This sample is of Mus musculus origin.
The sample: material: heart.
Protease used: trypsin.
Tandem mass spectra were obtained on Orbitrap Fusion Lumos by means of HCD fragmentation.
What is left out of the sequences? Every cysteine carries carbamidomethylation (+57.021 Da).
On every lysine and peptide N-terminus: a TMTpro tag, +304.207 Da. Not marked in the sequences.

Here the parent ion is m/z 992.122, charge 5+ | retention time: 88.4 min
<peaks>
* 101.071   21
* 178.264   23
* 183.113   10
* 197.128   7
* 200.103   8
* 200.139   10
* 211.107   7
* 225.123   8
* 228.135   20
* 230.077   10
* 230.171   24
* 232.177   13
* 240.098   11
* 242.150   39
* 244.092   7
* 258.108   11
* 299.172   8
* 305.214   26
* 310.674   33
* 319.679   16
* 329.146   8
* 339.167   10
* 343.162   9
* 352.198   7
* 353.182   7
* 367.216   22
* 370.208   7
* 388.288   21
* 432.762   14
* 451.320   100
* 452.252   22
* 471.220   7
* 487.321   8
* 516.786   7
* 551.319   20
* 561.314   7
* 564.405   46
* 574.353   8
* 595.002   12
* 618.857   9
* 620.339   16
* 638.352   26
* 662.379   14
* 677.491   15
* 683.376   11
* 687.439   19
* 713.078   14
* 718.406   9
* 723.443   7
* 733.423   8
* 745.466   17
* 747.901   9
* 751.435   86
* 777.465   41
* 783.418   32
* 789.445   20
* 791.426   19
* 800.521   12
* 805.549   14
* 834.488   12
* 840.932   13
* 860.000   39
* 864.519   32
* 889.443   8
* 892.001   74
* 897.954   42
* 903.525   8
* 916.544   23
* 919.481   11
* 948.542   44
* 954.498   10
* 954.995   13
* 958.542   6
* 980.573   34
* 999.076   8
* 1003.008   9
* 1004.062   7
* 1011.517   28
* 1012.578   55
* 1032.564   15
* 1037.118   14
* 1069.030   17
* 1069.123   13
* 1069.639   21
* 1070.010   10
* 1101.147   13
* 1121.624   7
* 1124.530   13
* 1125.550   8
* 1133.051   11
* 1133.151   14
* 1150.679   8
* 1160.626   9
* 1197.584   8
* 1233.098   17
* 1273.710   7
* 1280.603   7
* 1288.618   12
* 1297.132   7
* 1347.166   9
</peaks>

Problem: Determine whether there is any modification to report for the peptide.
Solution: Modified: yes (oxidation on M1).

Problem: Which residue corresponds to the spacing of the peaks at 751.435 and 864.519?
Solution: Gap 113.084: leucine or isoleucine (L/I), residue mass 113.084.

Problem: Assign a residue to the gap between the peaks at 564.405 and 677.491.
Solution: It works out to 113.086, which fits leucine or isoleucine (L/I) (residue mass 113.084).

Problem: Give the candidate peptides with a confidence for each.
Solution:
#1 M(+15.99)VSLLQEKNDLQLQVQAEQDNLNDAEERCDQLIK 0.99

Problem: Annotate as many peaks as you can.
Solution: y1 451.320; y2 564.405; y3 677.491; y4 805.549; y7++ 618.857; y8++ 683.376; y9++ 747.901; y10++ 783.418; y11++ 840.932; y12++ 897.954; y13++ 954.498; y14++ 1011.517; y15++ 1069.030; y16++ 1133.051; y17++ 1197.584; y18++ 1233.098; y19++ 1297.132; b1 452.252; b2 551.319; b3 638.352; b4 751.435; b5 864.519; b7 1121.624; b8++ 777.465; b9++ 834.488; b10++ 892.001; b11++ 948.542; b12++ 1012.578; b13++ 1069.123; b14++ 1133.151; y12-NH3++ 889.443; y14-NH3++ 1003.008; y19-NH3++ 1288.618; b2-CH4SO 487.321; b3-CH4SO 574.353; b3-H2O 620.339; b4-CH4SO 687.439; b4-H2O 733.423; b5-CH4SO 800.521; b12-NH3++ 1004.062; b17-NH3++ 1273.710; a4 723.443; int(QA) 200.103; int(QV-CO) 200.139; int(QV) 228.135; int(ND) 230.077; int(QE-H2O) 240.098; int(LQ) 242.150; int(QD) 244.092; int(QE) 258.108; int(VQA) 299.172; int(QAE) 329.146; int(NDL) 343.162; int(QLQ) 370.208; int(NDLQ) 471.220; int(KND) 662.379; int(EKND) 791.426; immonium Q 101.071; intact tag 305.214; y13++ isotope 954.995

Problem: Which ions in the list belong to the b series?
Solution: b1, b2, b3, b4, b5, b7, b8, b9, b10, b11, b12, b13 and b14.

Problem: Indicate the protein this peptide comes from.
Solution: Myosin-6 (Myh6, Q02566), residues 879 to 912.

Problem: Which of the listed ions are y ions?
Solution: y1, y2, y3, y4, y7, y8, y9, y10, y11, y12, y13, y14, y15, y16, y17, y18 and y19.